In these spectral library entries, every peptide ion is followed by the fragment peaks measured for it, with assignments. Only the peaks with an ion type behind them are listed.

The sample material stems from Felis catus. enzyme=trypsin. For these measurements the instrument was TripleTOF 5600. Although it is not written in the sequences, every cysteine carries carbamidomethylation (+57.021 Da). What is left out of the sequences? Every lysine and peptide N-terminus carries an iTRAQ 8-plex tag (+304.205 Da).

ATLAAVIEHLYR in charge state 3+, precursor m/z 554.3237
110.072 ... 100 [H immonium]
136.076 ... 74 [Y immonium]
158.093 ... 32 [y1-NH3+]
175.121 ... 58 [y1+]
376.246 ... 79 [b1+]
380.191 ... 42 [IEH internal]
588.319 ... 32 [y4+]
590.382 ... 63 [b3+]
661.407 ... 47 [b4+]
717.362 ... 32 [y5+]
732.461 ... 47 [b5+]
830.440 ... 47 [y6+]
929.524 ... 34 [y7+]
1000.570 ... 32 [y8+]
1071.613 ... 38 [y9+]
ID confidence: 99%